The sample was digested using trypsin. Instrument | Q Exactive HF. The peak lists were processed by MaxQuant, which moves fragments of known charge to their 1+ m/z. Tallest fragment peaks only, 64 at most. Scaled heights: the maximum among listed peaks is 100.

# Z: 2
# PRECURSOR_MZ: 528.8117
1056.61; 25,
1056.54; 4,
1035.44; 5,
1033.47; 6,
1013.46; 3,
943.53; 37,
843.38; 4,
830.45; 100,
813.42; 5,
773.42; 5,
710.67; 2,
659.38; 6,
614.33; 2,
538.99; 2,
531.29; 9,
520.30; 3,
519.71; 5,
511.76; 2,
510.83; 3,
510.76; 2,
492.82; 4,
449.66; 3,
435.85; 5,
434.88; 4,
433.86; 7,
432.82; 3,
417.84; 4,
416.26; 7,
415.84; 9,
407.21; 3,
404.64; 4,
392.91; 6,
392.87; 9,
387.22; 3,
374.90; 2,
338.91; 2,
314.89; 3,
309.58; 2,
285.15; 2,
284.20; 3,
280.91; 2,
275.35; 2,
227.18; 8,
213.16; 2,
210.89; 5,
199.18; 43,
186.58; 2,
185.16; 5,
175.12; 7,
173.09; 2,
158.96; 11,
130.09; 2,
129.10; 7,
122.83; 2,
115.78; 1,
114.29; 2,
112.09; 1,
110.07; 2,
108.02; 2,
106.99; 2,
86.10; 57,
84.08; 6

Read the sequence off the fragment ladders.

The precursor, m/z 528.8117 with charge state 2+, has neutral mass 1055.609 Da.

From a start of water plus a proton (19.018), the y ions read from the C-terminal end:
y1 175.12: +156.10 = R
y3 416.26: +241.14 = a gap, perhaps L/I + Q
y4 531.29: +115.03 = D
y5 659.38: +128.09 = K
y6 773.42: +114.04 = N
y7 830.45: +57.03 = G
y8 943.53: +113.08 = L/I
Delta (MH+ - last y): 113.09 = L/I

The b series is read from the N-terminus and starts from a proton (1.007):
b2 227.18: +226.17 = maybe L/I + L/I
b3 284.20: +57.02 = G

Partial sequence: LLGNKD<gap 241.14>R. L stands for leucine or isoleucine, which have the same mass.

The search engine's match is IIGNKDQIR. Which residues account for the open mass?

241.14 Da is QI, whose residues add up to 241.143.
Calculated mass 1055.609 Da; observed 1055.609 Da.

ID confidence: very high, 99%
Annotated peaks:
* 830.45 = y7
* 86.10 = imm(L/I)
* 199.18 = a2
* 943.53 = y8
* 1056.61 = p
* 531.29 = y4
* 227.18 = b2
* 416.26 = y3
* 175.12 = y1
* 84.08 = imm(K-NH3)
* 659.38 = y5
* 773.42 = y6
* 813.42 = y7-NH3
* 520.30 = p-NH3 2+
* 284.20 = b3
* 387.22 = y6 2+
* 407.21 = y7-NH3 2+
* 285.15 = internal-IGN
* 112.09 = imm(R-NH3)